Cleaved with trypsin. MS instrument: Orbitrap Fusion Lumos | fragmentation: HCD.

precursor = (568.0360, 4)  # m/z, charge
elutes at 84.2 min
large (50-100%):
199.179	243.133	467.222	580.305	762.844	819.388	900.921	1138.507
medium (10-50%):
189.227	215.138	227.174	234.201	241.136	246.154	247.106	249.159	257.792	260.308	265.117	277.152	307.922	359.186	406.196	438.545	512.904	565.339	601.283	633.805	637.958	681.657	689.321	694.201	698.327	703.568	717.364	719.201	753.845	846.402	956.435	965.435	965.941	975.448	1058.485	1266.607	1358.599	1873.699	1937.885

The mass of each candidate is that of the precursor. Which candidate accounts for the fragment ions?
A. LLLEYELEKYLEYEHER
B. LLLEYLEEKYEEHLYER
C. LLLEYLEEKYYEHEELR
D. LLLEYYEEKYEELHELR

Chosen: B (LLLEYLEEKYEEHLYER). Counting the matched b and y ions gives 10 for A, 16 for B, 11 for C and 5 for D.

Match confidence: 99%
Labelled peaks:
ion	m/z
a2	199.18
y12++	819.39
y13++	900.92
y8	1138.51
y3	467.22
y11++	762.84
int(LE)	243.13
y4	580.31
int(LE-CO)	215.14
y11-H2O++	753.85
b2	227.17
y5	717.36
y9++	633.81
y7	975.45
y14-H2O++	956.44
y15+++	681.66
y6	846.40
int(LEY)	406.20
y10-H2O++	689.32
y9	1266.61
y10++	698.33
y14++	965.44
int(YL)	277.15
int(YL-CO)	249.16
y5++	359.19